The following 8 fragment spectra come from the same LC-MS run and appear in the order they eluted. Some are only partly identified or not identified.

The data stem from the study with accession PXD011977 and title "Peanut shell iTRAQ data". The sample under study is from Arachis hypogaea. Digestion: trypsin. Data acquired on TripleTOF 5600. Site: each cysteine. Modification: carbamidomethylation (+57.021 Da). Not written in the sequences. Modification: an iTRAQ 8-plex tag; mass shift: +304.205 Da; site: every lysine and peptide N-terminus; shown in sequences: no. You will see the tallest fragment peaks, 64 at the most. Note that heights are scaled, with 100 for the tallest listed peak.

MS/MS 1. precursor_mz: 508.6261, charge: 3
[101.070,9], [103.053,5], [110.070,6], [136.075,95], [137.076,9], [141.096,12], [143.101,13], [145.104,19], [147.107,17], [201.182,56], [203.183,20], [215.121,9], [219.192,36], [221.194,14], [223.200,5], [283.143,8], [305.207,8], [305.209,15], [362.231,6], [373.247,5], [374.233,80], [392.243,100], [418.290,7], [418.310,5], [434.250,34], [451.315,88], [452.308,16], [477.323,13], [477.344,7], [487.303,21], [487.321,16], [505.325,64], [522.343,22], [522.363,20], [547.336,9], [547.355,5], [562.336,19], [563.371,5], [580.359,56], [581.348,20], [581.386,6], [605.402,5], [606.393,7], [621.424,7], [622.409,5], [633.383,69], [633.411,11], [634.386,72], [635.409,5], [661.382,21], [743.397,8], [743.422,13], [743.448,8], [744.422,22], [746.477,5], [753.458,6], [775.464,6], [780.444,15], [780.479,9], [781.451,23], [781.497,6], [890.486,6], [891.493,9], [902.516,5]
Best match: SIQFYEK picked at isotope +1, 0.99
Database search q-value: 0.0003 | Neutral mass: 1522.856 Da (M+1 peak) | Order not fixed by the main ion series: none
Peak assignments: 392.243 -> b1, 136.075 -> immonium Y, 451.315 -> y1, 634.386 -> b3+i, 633.383 -> b3, 505.325 -> b2, 580.359 -> y2, 781.451 -> b4+i, 744.422 -> y3+i, 305.209 -> intact tag, 780.444 -> b4, 743.422 -> y3, 891.493 -> y4+i, 101.070 -> immonium Q, 890.486 -> y4

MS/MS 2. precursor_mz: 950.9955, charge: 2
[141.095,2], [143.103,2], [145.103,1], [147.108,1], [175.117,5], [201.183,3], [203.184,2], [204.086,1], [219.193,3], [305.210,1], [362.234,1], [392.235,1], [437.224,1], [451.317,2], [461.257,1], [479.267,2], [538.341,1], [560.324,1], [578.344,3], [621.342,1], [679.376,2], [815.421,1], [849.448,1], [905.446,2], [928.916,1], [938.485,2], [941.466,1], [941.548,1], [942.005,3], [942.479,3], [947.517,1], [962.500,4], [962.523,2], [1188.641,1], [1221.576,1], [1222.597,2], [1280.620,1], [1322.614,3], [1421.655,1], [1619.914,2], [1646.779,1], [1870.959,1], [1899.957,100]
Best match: SSVTGSDINNLAFDR picked at isotope +1, 0.80 / other, 0.20
Neutral mass: 1899.976 Da (M+1 peak)
Peak assignments: 1899.957 -> prec, 175.117 -> y1, 962.500 -> y8, 1322.614 -> y12, 578.344 -> b3, 479.267 -> b2, 938.485 -> b7, 679.376 -> b4, 560.324 -> b3-18, 392.235 -> b1, 461.257 -> b2-18, 305.210 -> intact tag, 941.466 -> prec-18(2+), 1221.576 -> y11, 621.342 -> y5

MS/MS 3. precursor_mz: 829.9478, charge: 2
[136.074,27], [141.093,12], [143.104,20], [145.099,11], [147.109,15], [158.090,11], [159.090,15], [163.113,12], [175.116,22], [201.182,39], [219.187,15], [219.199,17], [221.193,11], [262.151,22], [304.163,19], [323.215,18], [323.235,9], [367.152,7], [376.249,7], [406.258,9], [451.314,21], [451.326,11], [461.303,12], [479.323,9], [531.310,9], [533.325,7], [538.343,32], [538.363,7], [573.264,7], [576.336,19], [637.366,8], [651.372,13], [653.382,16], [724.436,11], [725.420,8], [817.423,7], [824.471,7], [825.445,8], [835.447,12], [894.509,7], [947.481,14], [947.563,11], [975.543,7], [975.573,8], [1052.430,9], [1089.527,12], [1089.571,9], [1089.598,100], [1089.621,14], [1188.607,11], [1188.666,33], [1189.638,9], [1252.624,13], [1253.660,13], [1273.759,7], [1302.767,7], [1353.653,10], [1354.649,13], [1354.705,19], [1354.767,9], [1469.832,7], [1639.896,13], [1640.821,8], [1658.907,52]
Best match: TGTFLGSLWESR picked at isotope +1, 0.75 / other, 0.25
Neutral mass: 1657.881 Da (M+1 peak)
Peak assignments: 175.116 -> y1, 262.151 -> y2, 159.090 -> immonium W, 947.481 -> y8, 1252.624 -> y11, 158.090 -> y1-17, 406.258 -> b1, 824.471 -> b5

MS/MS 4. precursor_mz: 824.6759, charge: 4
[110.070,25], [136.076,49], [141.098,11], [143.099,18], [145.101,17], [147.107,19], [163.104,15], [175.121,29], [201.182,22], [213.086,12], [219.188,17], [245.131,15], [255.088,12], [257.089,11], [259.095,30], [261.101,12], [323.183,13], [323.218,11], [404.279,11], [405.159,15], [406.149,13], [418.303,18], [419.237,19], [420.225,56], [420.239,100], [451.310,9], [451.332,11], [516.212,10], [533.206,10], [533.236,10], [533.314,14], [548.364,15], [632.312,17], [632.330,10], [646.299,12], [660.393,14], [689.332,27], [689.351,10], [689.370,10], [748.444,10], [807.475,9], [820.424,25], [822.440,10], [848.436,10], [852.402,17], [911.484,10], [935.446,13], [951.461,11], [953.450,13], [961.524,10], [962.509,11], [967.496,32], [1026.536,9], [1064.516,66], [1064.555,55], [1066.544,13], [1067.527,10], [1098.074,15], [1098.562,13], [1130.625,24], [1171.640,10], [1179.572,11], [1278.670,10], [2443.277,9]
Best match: DPDGYTFGLIQRPTIHDPFCQIMLR picked at isotope +1, 0.98
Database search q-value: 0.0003 | Neutral mass: 3294.674 Da (M+1 peak) | Order not fixed by the main ion series: P2-D3, G8-H16, Q21-I22, M23-L24
Peak assignments: 420.239 -> b1, 1064.555 -> y8, 136.076 -> immonium Y, 967.496 -> y7, 175.121 -> y1, 689.332 -> b4, 110.070 -> immonium H, 820.424 -> y6, 419.237 -> y3, 852.402 -> b5, 632.312 -> b3, 405.159 -> internal PFC, 1098.074 -> y18(2+), 245.131 -> internal IM, 660.393 -> y5, 935.446 -> b6-18, 953.450 -> b6, 213.086 -> internal PD, 646.299 -> internal PFCQI, 1179.572 -> y9, 1171.640 -> y19(2+), 2443.277 -> y20

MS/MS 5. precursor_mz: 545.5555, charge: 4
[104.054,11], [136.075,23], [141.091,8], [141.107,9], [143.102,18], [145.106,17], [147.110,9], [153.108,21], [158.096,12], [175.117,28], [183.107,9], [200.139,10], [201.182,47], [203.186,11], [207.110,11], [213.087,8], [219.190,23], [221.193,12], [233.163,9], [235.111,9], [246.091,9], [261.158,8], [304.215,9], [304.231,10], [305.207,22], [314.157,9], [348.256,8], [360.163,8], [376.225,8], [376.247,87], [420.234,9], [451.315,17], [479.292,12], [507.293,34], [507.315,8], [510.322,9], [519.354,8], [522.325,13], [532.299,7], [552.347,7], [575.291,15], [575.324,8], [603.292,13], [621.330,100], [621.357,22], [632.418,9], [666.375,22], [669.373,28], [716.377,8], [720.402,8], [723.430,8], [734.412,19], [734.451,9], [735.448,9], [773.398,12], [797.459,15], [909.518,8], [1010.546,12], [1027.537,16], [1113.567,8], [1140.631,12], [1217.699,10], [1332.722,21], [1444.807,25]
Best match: AMNLLDDKFSFLR picked at isotope +1, 0.99
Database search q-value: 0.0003 | Neutral mass: 2178.193 Da (M+1 peak) | Order not fixed by the main ion series: D6-K8, F9-L12
Peak assignments: 621.330 -> b3, 376.247 -> b1, 507.293 -> b2, 175.117 -> y1, 669.373 -> y5, 1444.807 -> y9, 666.375 -> y8(2+), 734.412 -> b4, 479.292 -> a2, 104.054 -> immonium M, 348.256 -> a1

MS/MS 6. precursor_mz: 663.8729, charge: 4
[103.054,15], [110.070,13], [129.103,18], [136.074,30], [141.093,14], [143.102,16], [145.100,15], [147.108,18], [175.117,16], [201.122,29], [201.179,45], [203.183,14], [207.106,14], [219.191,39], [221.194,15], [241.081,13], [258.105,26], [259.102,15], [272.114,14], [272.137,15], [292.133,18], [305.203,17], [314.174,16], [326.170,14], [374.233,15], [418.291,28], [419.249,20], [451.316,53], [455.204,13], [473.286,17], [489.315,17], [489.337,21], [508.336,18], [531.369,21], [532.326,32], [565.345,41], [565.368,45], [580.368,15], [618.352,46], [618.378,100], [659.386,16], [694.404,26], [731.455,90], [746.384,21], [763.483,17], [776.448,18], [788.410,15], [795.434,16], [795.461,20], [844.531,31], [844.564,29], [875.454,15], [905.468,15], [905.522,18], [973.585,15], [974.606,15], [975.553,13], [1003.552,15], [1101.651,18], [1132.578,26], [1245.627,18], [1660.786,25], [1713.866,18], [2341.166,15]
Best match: LAELLEQEGVDIIQTEGGK picked at isotope +2, 0.90
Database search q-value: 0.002 | Neutral mass: 2651.462 Da (M+2 peak) | Order not fixed by the main ion series: E8-Q14
Peak assignments: 618.378 -> b3, 731.455 -> b4, 451.316 -> y1, 565.368 -> y3, 844.531 -> b5, 418.291 -> b1, 694.404 -> y4, 489.337 -> b2, 795.461 -> y5, 1101.651 -> b7, 508.336 -> y2, 973.585 -> b6

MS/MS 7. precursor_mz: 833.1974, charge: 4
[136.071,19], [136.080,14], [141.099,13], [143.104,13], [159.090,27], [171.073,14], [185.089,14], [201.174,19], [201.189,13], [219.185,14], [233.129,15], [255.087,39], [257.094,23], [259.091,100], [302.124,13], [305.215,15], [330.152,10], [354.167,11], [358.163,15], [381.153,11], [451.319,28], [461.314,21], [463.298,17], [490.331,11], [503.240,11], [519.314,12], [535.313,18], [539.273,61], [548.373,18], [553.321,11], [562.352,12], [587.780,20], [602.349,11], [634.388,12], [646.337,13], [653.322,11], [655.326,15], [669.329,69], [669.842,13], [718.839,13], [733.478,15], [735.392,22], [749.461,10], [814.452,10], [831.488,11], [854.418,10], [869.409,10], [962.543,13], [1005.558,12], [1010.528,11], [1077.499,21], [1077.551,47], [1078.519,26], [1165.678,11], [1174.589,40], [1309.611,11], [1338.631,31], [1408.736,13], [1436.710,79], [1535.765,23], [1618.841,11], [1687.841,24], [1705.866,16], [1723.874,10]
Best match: RPASN[Deamidated]MDPYVVTSMIAETTILWKP, 0.80 / other, 0.20
Neutral mass: 3328.760 Da
Peak assignments: 1436.710 -> b10, 669.329 -> b9(2+), 539.273 -> b7(2+), 1077.551 -> b7, 1174.589 -> b8, 159.090 -> immonium W, 1535.765 -> b11, 461.314 -> b1, 548.373 -> y2, 1705.866 -> b13-18, 305.215 -> intact tag, 1618.841 -> b12-18, 1723.874 -> b13, 814.452 -> b5-17

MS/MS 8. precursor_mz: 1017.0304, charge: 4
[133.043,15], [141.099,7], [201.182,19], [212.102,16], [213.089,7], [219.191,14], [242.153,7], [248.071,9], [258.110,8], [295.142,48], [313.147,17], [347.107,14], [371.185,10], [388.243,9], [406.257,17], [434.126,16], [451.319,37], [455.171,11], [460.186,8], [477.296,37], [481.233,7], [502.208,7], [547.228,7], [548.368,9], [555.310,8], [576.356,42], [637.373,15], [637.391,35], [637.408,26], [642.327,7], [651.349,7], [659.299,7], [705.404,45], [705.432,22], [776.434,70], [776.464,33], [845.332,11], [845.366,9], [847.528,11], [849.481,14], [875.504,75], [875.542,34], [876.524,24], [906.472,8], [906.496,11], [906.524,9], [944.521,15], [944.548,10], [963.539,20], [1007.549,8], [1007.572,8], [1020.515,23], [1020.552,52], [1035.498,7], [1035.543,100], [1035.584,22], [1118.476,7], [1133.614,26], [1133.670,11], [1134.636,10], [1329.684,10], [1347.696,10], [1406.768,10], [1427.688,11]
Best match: TAVEAVCPNTVSCADILALAAEIASVLGGGPDWK picked at isotope +1, 0.80 / TAVEAVCPN[Deamidated]TVSCADILALAAEIASVLGGGPDWK, 0.10
Either deamidation, or the instrument picked a heavier isotope.
Neutral mass: 4064.092 Da (M+1 peak)
Peak assignments for the first candidate: 1035.543 -> b7, 875.504 -> b6, 776.434 -> b5, 1020.552 -> y7, 705.404 -> b4, 576.356 -> b3, 451.319 -> y1, 477.296 -> b2, 637.391 -> y2, 1133.614 -> y8, 963.539 -> y6, 313.147 -> internal PNT, 406.257 -> b1, 212.102 -> internal PN, 133.043 -> immonium C(cam), 944.521 -> y16(2+), 849.481 -> y4, 906.496 -> y5, 1347.696 -> b10, 1329.684 -> b10-18, 248.071 -> internal SC, 548.368 -> a3, 1007.549 -> a7, 460.186 -> internal EAVC, 651.349 -> y10-18(2+)